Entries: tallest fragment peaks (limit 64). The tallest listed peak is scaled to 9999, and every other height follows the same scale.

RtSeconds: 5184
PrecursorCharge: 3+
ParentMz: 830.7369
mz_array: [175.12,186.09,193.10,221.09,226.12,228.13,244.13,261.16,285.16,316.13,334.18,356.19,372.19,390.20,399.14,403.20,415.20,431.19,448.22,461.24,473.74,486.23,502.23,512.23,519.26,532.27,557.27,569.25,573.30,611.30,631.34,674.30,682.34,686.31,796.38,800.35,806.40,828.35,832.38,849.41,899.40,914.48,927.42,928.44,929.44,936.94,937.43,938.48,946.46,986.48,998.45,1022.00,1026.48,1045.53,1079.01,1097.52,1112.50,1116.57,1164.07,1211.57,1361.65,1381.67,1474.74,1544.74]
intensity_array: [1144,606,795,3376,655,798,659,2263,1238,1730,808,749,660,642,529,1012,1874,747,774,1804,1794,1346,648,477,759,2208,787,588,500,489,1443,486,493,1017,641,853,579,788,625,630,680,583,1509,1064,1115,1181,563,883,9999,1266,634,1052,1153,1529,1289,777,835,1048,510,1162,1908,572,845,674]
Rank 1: YGLNAVC(+57.02)THLGC(+57.02)VVPW(+31.99)VAAENK [high]
Modified residues: carbamidomethylation on C7, carbamidomethylation on C12 and dioxidation on W16 | Chemical formula: C109H168N30O33S2 | Calculated mass: 2489.1832 Da | Precursor mass error: +2.3 ppm | Matched intensity: 75% | Bond coverage: 17 of 21 | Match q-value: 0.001 | Protein's organism: Chlamydomonas reinhardtii | Neutral mass: 2489.189 Da | Order not fixed by the main ion series: C7-T8, G11-V13, N21-K22
Annotated peaks:
186.09,int(NA)
193.10,a2
221.09,b2
228.13,int(LN)
244.13,y2-NH3
261.16,y2
285.16,int(GLN)
316.13,int(PW(+31.99))
334.18,b3
356.19,int(GLNA)
372.19,y3-H2O
390.20,y3
399.14,int(C(+57.02)TH)
415.20,int(VPW(+31.99))
431.19,b4-NH3
448.22,b4
461.24,y4
473.74,y8++
486.23,int(PW(+31.99)VA)
502.23,b5-NH3
512.23,int(C(+57.02)THL)
519.26,b5
532.27,y5
557.27,int(PW(+31.99)VAA)
631.34,y6
686.31,int(PW(+31.99)VAAE)
806.40,y14++
832.38,y7-NH3
849.41,y7
929.44,y8-NH3
936.94,y16++
946.46,y8
986.48,y17++
998.45,b9-H2O
1022.00,y18++
1045.53,y9
1079.01,y19++
1164.07,y21++
1361.65,y12
1474.74,y13
1544.74,b14

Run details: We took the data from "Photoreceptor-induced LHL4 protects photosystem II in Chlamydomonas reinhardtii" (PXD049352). This one is from Chlamydomonas reinhardtii. Mildly lysed cells crosslinked with DMTMM, thylakoids purified and separated by BN-PAGE; LHL4 bands excised, re-crosslinked, in-gel digested; 180 min LC gradient, Orbitrap Exploris 480, stepped HCD, charge 3-8. The proteins had been digested by trypsin. Measurements were performed with Orbitrap Exploris 480 as the instrument.